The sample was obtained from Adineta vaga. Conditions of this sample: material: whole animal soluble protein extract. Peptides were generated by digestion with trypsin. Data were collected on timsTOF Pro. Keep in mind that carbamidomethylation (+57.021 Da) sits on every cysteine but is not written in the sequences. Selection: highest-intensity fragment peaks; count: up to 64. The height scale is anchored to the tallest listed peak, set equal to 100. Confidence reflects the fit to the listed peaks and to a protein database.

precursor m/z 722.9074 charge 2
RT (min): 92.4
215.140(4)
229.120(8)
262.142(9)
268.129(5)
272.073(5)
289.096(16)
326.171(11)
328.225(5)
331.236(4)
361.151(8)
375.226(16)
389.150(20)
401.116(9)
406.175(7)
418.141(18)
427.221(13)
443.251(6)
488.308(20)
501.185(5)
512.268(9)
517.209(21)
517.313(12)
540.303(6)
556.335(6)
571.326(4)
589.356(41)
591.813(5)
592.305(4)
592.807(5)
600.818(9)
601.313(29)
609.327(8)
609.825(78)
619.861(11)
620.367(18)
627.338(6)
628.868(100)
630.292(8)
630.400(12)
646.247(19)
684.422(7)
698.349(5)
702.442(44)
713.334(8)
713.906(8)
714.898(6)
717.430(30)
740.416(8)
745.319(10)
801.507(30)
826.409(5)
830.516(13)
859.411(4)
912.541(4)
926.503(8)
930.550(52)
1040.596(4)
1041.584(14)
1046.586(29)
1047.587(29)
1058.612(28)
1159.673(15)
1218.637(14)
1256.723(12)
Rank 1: STPLDTLSIWLAK
Confidence: 0.50
Competing matches: STPIDTLSIWLAK [0.50]
These differ only by I and L, which have the same mass.
Observed mass: 1443.800 Da
Ions assigned, taking the likeliest candidate: 268.129 is b3-H2O | 326.171 is PLD internal | 331.236 is y3 | 427.221 is TPLD internal | 443.251 is LDTL internal | 517.313 is y4 | 540.303 is PLDTL internal | 571.326 is y10-H2O²⁺ | 619.861 is y11-H2O²⁺ | 627.338 is PLDTLS internal | 628.868 is y11²⁺ | 630.400 is y5 | 713.906 is prec-H2O²⁺ | 717.430 is y6 | 830.516 is y7 | 1046.586 is y9 | 1047.587 is y9 iso1 | 1159.673 is y10 | 1256.723 is y11
Apparently also in the isolation window: DICQEVLTLLDK/2 at m/z 723.88, with 229.120 is b2 | 262.142 is y2 | 375.226 is y3 | 389.150 is b3 | 488.308 is y4 | 517.209 is b4 | 589.356 is y5 | 646.247 is b5 | 702.442 is y6 | 745.319 is b6 | 801.507 is y7 | 930.550 is y8 | 1058.612 is y9 | 1218.637 is y10